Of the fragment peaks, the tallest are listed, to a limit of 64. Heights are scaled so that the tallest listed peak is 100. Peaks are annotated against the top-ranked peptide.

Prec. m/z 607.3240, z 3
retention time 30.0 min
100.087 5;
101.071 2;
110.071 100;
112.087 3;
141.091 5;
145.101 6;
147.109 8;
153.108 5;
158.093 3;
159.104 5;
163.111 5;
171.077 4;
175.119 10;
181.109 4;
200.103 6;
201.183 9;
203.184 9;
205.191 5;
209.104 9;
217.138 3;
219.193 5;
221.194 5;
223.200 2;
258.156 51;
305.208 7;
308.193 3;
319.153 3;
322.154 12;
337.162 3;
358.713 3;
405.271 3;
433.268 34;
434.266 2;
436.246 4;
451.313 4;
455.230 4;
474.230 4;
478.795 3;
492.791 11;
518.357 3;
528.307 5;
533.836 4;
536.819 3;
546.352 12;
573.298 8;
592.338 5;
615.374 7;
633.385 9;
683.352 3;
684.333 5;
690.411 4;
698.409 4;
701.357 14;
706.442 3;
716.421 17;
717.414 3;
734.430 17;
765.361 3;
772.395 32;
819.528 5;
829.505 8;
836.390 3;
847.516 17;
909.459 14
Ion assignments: y1 +R (175.119) | y2 +M[Oxidation] (322.154) | y5(2+) +VTD (319.153) | y6 +Q (765.361) | y7 +A (836.390) | b1 +[iTRAQ8plex]-Q (433.268) | b2 +I (546.352) | b3 +S (633.385) | b4 +T (734.430) | b5 +L (847.516) | b6(2+) +H (492.791) | b7(2+) +A (528.307) | b8(2+) +Q (592.338) | y1-NH3 (158.093) | y2-CH4SO (258.156) | y4-CH4SO (474.230) | y5-CH4SO (573.298) | y6-CH4SO (701.357) | y7-CH4SO (772.395) | b3-H2O (615.374) | b4-H2O (716.421) | b4-NH3 (717.414) | b5-H2O (829.505) | a1 (405.271) | a2 (518.357) | a4 (706.442) | int. HA-CO (181.109) | int. AQ (200.103) | int. HA (209.104) | int. HAQ (337.162) | immonium Q (101.071) | immonium H (110.071) | immonium R-NH3 (112.087)
Proposed peptides: {"[iTRAQ8plex]-QISTLHAQVTDM[Oxidation]R": "firm"}
Modified residues: an iTRAQ 8-plex tag on the N-terminus and oxidation on M12
Elemental formula: C69[13C]7H130N23[15N]O25S
Monoisotopic mass: 1818.9565 Da
Neutral mass: 1818.950 Da
Residues whose order the peaks leave open: V9-D11

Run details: Source species: Capra hircus. Recorded for this sample: strain: Anhui white goat; material: ovary; itraq mix: prepubertal and pubertal ovaries. The digesting enzyme was trypsin. The mass spectrometer used for acquisition was Q Exactive HF.